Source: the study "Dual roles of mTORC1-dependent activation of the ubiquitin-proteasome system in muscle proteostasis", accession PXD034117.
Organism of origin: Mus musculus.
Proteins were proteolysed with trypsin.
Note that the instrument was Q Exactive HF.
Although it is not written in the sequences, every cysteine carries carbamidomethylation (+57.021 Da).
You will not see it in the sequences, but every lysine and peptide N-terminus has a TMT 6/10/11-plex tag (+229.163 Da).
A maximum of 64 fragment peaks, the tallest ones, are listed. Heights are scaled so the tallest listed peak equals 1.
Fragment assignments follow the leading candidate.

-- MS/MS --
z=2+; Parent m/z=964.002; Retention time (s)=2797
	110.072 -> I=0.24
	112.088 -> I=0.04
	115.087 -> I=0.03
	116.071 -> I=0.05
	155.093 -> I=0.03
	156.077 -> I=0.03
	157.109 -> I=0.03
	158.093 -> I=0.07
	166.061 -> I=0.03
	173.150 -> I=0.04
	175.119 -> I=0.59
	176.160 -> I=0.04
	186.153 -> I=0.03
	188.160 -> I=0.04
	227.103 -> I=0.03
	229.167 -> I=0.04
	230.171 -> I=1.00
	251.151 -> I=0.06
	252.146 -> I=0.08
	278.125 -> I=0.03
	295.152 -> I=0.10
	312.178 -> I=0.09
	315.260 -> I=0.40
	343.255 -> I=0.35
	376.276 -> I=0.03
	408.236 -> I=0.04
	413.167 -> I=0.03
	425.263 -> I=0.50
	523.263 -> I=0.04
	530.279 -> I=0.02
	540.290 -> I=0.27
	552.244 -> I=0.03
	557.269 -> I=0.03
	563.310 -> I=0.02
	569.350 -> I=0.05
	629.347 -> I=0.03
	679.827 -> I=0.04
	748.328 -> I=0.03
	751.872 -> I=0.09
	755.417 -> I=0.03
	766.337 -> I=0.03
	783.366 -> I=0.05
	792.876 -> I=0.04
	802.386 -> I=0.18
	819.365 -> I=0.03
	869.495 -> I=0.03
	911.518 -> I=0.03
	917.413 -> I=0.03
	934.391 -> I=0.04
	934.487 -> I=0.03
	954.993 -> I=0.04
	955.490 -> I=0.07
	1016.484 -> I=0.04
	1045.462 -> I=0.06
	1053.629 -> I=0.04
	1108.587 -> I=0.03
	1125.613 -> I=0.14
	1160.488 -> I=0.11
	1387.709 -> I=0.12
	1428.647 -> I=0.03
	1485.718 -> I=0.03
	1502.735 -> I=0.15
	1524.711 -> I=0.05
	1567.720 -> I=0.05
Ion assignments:
175.119,y1
312.178,y2
425.263,y3
540.290,y4
802.386,y6
917.413,y7
1016.484,y8
679.827,y11^2
792.876,y13^2
343.255,b1
569.350,b3
755.417,b5
911.518,b6
1125.613,b8
563.310,b8^2
1387.709,b10
1502.735,b11
751.872,b11^2
157.109,y1-H2O
158.093,y1-NH3
295.152,y2-NH3
408.236,y3-NH3
523.263,y4-NH3
1567.720,y13-NH3
1108.587,b8-NH3
1485.718,b11-NH3
315.260,a1
954.993,parent-H2O^2
955.490,parent-NH3^2
227.103,int. PE
251.151,int. IH
413.167,int. PEGE
110.072,immonium H
112.088,immonium R-NH3
230.171,cleaved tag
Call: IPEGERVDFDDIHR
Confidence: 99%
Elemental formula: C81[13C]4H132N23[15N]O27; Explained intensity: 82%; Protein match: Troponin T, slow skeletal muscle (Tnnt1, O88346); Species: Mus musculus